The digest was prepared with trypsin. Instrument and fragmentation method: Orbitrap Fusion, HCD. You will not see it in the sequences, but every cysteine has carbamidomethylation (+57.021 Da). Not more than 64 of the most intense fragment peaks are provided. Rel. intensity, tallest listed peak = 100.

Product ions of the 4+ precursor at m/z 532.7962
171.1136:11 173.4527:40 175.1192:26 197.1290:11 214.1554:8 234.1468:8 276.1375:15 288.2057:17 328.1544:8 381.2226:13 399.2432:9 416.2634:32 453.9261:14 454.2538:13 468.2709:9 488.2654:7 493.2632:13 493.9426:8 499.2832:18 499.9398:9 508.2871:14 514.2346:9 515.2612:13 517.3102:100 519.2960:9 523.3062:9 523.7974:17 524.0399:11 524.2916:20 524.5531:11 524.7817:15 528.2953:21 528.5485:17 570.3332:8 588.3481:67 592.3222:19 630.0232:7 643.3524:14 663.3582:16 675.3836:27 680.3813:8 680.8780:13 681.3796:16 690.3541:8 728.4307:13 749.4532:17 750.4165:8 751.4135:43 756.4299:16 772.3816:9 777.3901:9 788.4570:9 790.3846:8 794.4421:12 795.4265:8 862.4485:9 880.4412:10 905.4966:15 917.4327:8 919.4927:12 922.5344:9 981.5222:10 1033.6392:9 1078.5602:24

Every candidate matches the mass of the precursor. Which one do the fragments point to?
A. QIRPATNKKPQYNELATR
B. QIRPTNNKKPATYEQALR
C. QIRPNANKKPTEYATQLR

It's C: QIRPNANKKPTEYATQLR. For the b and y ions, the match counts are 1 for A, 5 for B and 11 for C.

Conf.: secure, 99%
Peak assignments:
mz,ion
175.12,y1
214.16,a2
288.21,y2
328.15,PTE internal
381.22,b3-NH3
416.26,y3
517.31,y4
528.30,precursor-H2O^4
528.55,precursor-NH3^4
570.33,y5-H2O
588.35,y5
592.32,b5-NH3
663.36,b6-NH3
680.38,b6
680.88,b12-NH3^2
681.38,b12-NH3^2 13C
751.41,y6
777.39,b7-NH3
794.44,b7
862.45,y7-H2O
880.44,y7
905.50,b8-NH3
922.53,b8
1078.56,y9